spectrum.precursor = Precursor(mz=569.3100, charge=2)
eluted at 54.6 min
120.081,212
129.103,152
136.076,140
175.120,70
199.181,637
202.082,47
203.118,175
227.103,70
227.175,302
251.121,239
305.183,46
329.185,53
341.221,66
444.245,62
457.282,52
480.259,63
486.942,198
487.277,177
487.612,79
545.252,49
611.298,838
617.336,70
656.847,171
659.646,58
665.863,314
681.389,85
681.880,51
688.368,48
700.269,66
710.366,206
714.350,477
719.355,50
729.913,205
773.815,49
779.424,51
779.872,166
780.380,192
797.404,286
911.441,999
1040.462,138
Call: LLNSVMSAFR (99%)
Mods: none | Calculated monoisotopic mass: 1136.6012 Da | Intensity explained: 53% | Observed mass: 1136.605 Da | Stretches of unproven order: S7-F9
Explained peaks: y8 (911.441), y5 (611.298), a2 (199.181), b2 (227.175), y7 (797.404), immonium F (120.081), y6 (710.366), y7-NH3 (780.380), y1 (175.120), b3 (341.221), y4 (480.259), int(NS) (202.082)

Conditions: Derived from Homo sapiens. Ions fragmented via HCD.